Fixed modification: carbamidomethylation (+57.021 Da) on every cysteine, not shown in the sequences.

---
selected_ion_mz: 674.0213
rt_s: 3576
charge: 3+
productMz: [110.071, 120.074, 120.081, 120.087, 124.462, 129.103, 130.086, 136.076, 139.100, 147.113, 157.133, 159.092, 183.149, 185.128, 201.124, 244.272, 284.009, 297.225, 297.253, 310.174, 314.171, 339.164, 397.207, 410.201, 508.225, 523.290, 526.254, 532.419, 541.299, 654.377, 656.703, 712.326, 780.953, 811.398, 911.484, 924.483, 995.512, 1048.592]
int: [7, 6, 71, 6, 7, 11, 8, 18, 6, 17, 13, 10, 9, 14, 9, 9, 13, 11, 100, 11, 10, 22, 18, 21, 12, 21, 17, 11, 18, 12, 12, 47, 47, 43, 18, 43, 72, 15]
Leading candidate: EVQALIAEGIALVWESYK selected as M+1 (90%)
Calculated mass: 2018.0724 Da; Share of listed intensity explained: 58%; From protein: Cytoplasmic dynein 1 heavy chain 1 (DYNC1H1, Q14204); Species: Homo sapiens; Measured neutral mass: 2019.042 Da (M+1 peak); Residues the ladder does not order: E1-L5, A7-G9
Fragment assignments:
y1-H2O+ 129.103
y1-NH3+ 130.086
imm(Y) 136.076
y1+ 147.113
AL-CO internal 157.133
imm(W) 159.092
AL internal 185.128
a2+ 201.124
y2+ 310.174
IAE internal 314.171
b3-H2O+ 339.164
y3+ 397.207
b4-H2O+ 410.201
b5-H2O+ 523.290
y4+ 526.254
b5+ 541.299
b6+ 654.377
y5+ 712.326
y6+ 811.398
b9+ 911.484
y7+ 924.483
y8+ 995.512

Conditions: The sample was taken from Homo sapiens. The enzyme used for digestion was trypsin. Precursors were fragmented using HCD.